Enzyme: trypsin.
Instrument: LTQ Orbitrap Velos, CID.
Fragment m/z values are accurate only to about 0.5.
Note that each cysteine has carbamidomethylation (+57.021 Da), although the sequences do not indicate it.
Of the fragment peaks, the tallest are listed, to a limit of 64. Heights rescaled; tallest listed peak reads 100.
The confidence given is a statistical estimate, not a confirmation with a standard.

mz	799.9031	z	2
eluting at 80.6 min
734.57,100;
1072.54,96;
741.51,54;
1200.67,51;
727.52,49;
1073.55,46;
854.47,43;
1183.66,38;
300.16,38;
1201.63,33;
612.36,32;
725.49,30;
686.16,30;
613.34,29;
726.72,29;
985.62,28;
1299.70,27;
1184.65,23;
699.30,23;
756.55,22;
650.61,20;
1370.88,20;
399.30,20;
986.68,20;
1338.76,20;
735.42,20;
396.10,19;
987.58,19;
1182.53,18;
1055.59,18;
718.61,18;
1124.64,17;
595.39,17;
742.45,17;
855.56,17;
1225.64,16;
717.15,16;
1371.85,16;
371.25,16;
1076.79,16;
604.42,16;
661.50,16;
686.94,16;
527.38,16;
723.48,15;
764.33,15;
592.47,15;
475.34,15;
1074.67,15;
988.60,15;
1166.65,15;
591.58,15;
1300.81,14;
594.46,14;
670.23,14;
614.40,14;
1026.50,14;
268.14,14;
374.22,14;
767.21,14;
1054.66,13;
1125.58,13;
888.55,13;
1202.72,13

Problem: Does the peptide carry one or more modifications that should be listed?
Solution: No modification to report.

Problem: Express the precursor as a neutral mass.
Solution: 1597.792 Da, calculated as (m/z − 1.00728) × 2.

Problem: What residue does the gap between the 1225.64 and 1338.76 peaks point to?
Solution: The gap is 113.12, which matches leucine or isoleucine (L/I), residue mass 113.08.

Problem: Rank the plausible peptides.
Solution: MPAVQSMIEHTLNK
Est. probability: 0.99

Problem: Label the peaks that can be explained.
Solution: 300.16 is b3, 371.25 is a4, 374.22 is y3, 399.30 is b4, 475.34 is y4, 527.38 is b5, 595.39 is y5-NH3, 612.36 is y5, 614.40 is b6, 650.61 is y11^2+, 686.16 is y12^2+, 723.48 is y6-H2O, 734.57 is y13^2+, 741.51 is y6, 742.45 is y6 isotope, 854.47 is y7, 855.56 is y7 isotope, 985.62 is y8, 986.68 is y8 isotope, 1055.59 is y9-NH3, 1072.54 is y9, 1073.55 is y9 isotope, 1124.64 is b10, 1125.58 is b10 isotope, 1183.66 is y10-NH3, 1184.65 is y10-NH3 isotope, 1200.67 is y10, 1201.63 is y10 isotope, 1225.64 is b11, 1299.70 is y11, 1300.81 is y11 isotope, 1338.76 is b12, 1370.88 is y12, 1371.85 is y12 isotope

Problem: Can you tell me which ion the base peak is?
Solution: Peak m/z 734.57 -> y13^2+: the last 13 residues (PAVQSMIEHTLNK), charge 2+.

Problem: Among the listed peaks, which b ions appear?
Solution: b3, b4, b5, b6, b10, b11 and b12.

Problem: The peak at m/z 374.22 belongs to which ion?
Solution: The annotation at m/z 374.22 is y3, which stands for the last 3 residues (LNK), charge 1+.